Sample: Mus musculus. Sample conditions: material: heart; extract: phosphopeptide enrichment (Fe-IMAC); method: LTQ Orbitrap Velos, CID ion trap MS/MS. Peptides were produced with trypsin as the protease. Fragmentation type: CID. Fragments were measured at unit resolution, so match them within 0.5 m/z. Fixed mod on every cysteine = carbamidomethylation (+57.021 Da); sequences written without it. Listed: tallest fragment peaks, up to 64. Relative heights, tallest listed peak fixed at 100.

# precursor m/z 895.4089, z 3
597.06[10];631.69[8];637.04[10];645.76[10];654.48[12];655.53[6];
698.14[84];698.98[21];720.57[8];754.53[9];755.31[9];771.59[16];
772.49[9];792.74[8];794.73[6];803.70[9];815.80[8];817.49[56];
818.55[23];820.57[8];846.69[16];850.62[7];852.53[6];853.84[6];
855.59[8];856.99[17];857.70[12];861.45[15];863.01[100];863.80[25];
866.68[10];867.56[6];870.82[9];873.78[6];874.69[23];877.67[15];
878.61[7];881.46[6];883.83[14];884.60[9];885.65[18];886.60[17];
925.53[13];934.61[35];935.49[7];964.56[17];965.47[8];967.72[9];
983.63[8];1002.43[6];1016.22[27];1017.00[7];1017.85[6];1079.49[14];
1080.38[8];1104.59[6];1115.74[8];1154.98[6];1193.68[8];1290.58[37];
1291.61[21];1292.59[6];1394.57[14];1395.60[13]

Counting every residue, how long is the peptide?
Peptide length = 23 residues.

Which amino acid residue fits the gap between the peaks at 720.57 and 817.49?
Delta = 96.92; match: proline (P) (residue mass 97.05).

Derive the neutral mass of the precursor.
Neutral mass = 3 × (m/z − 1.00728) = 2683.205 Da.

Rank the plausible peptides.
#1 VRAEPTPS(+79.97)PQFPFADM(+15.99)PPPDTYK	highly likely, 85%
#2 VRAEPT(+79.97)PSPQFPFADM(+15.99)PPPDTYK	less likely, 10%
The doubt is over which residue is modified.

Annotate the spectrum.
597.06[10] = b11-H3PO4++;631.69[8] = ?;637.04[10] = b11-H2O++;645.76[10] = b11++ or b12-H3PO4++;654.48[12] = b6;655.53[6] = b6 iso1;
698.14[84] = y12++;698.98[21] = ?;720.57[8] = y6;754.53[9] = b14-H3PO4++;755.31[9] = ?;771.59[16] = y13++;
772.49[9] = ?;792.74[8] = ?;794.73[6] = ?;803.70[9] = b14++;815.80[8] = ?;817.49[56] = y7;
818.55[23] = y7 iso1;820.57[8] = b8-H3PO4;846.69[16] = ?;850.62[7] = ?;852.53[6] = ?;853.84[6] = ?;
855.59[8] = ?;856.99[17] = ?;857.70[12] = ?;861.45[15] = ?;863.01[100] = parent-H3PO4+++;863.80[25] = ?;
866.68[10] = ?;867.56[6] = ?;870.82[9] = ?;873.78[6] = ?;874.69[23] = ?;877.67[15] = ?;
878.61[7] = ?;881.46[6] = ?;883.83[14] = y15++;884.60[9] = ?;885.65[18] = b16-H3PO4++;886.60[17] = ?;
925.53[13] = b16-H2O++;934.61[35] = b16++;935.49[7] = ?;964.56[17] = y8;965.47[8] = y8 iso1;967.72[9] = y16++;
983.63[8] = ?;1002.43[6] = ?;1016.22[27] = y17++;1017.00[7] = ?;1017.85[6] = ?;1079.49[14] = y9;
1080.38[8] = y9 iso1;1104.59[6] = ?;1115.74[8] = ?;1154.98[6] = ?;1193.68[8] = ?;1290.58[37] = b11;
1291.61[21] = b11 iso1;1292.59[6] = ?;1394.57[14] = y12;1395.60[13] = y12 iso1

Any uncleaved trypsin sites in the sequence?
Yes; the enzyme missed 1, after R2.

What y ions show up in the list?
y6, y7, y8, y9, y12, y13, y15, y16 and y17.